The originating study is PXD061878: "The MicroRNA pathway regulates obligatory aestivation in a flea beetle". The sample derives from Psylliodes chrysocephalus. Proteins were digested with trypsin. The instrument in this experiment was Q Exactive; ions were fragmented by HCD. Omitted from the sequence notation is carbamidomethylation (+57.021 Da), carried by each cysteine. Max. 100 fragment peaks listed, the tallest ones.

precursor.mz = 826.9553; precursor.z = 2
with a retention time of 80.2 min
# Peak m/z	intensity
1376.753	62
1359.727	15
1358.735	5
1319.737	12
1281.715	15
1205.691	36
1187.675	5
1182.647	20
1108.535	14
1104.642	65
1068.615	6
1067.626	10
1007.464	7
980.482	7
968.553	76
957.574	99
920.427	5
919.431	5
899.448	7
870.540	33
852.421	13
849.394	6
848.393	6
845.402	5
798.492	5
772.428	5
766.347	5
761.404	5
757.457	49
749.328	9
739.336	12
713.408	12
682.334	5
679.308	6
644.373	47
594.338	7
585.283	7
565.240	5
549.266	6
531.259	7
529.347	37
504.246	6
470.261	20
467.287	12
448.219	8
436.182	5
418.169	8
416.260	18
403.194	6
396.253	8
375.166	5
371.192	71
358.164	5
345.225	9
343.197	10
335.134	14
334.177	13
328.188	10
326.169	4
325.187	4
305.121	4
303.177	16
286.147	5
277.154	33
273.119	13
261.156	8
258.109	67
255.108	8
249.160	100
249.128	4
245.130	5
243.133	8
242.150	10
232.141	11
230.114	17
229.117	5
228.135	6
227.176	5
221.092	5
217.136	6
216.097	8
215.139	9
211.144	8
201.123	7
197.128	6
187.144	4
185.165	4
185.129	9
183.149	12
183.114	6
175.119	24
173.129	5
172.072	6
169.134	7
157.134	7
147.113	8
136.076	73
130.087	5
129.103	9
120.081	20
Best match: LYGNTFSLIDLLQR
Match probability: 0.99
Mods: none | Molecular formula: C76H121N19O22 | Theoretical neutral mass: 1651.8934 Da | Bond coverage: 12 of 13 | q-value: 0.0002 | From protein: Nicotinate phosphoribosyltransferase (PSYICH_LOCUS2535, A0A9P0G5T0) | Protein positions: 432-445 | Protein's organism: Psylliodes chrysocephalus | Precursor neutral mass: 1651.896 Da
Peaks accounted for: y1 175.12 | y2 303.18 | y3 416.26 | y4 529.35 | y5 644.37 | y6 757.46 | y7 870.54 | y8 957.57 | y9 1104.64 | y10 1205.69 | y11 1319.74 | y12 1376.75 | b2 277.15 | b3 334.18 | b4 448.22 | b5 549.27 | y10-H2O 1187.68 | y10-H2O++ 594.34 | y12-H2O 1358.74 | y12-NH3 1359.73 | y13-H2O++ 761.40 | b5-H2O 531.26 | b6-NH3 679.31 | b7-NH3 766.35 | a2 249.16 | internal-GN 172.07 | internal-SL-CO 173.13 | internal-SL-H2O 183.11 | internal-SL 201.12 | internal-NT 216.10 | internal-YG 221.09 | internal-LI 227.18 | internal-ID 229.12 | internal-LQ 242.15 | internal-GNT-H2O 255.11 | internal-GNT 273.12 | internal-YGN 335.13 | internal-YGNT 436.18 | internal-DLLQ 470.26 | Imm-F 120.08 | Imm-Y 136.08